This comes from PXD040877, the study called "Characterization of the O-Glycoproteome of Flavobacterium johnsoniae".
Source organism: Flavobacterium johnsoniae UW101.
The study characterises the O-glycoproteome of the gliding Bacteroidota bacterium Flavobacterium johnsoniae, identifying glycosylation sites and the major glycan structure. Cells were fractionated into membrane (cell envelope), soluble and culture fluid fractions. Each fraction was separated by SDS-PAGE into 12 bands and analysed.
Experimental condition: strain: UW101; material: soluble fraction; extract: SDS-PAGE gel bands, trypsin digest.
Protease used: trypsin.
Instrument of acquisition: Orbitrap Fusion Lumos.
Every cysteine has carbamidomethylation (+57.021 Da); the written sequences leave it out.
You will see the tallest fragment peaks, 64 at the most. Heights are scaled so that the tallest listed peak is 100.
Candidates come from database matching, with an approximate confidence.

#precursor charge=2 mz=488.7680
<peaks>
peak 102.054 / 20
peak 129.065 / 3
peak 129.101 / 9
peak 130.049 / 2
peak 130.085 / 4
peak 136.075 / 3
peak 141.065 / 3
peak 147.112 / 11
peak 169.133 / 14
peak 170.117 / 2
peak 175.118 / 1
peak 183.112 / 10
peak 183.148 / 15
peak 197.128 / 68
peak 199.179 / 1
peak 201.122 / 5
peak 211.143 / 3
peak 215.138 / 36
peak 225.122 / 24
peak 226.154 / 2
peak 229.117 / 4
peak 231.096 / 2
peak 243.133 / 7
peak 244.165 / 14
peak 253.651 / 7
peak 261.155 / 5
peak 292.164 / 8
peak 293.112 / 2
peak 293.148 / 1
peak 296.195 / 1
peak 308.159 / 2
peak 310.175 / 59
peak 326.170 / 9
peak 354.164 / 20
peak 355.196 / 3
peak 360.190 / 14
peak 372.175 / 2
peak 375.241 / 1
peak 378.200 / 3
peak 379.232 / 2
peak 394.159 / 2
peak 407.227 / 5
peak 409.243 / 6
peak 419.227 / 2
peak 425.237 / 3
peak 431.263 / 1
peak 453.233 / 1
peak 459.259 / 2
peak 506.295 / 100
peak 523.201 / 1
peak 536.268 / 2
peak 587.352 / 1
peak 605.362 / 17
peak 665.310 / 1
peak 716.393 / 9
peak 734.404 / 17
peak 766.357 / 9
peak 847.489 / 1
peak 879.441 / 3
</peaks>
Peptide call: ELEVPVYK
Probability: 99%
Could also be: none
Modified residues: none | Molecular formula: C46H73N9O14 | Monoisotopic mass: 975.5277 Da | Matched intensity: 83% | Cleavages seen: 7 of 7 | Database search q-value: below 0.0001 | Protein: DUF3109 family protein (Fjoh_0523, A5FMK3) | Position in protein: 154-161 | Residues the ladder does not order: none
Explained peaks: 102.054 -> a(1); 129.101 -> y(1)-H2O; 130.085 -> y(1)-NH3; 136.075 -> imm Y; 147.112 -> y(1); 169.133 -> internal-VP-CO; 197.128 -> internal-VP; 201.122 -> internal-EV-CO; 215.138 -> a(2); 225.122 -> b(2)-H2O; 229.117 -> internal-EV; 243.133 -> b(2); 253.651 -> y(4)++; 292.164 -> y(2)-H2O; 293.148 -> y(2)-NH3; 296.195 -> internal-VPV; 308.159 -> internal-EVP-H2O; 310.175 -> y(2); 326.170 -> internal-EVP; 354.164 -> b(3)-H2O; 360.190 -> internal-PVY; 372.175 -> b(3); 409.243 -> y(3); 425.237 -> internal-EVPV; 453.233 -> b(4)-H2O; 459.259 -> internal-VPVY; 506.295 -> y(4); 605.362 -> y(5); 716.393 -> y(6)-H2O; 734.404 -> y(6); 847.489 -> y(7)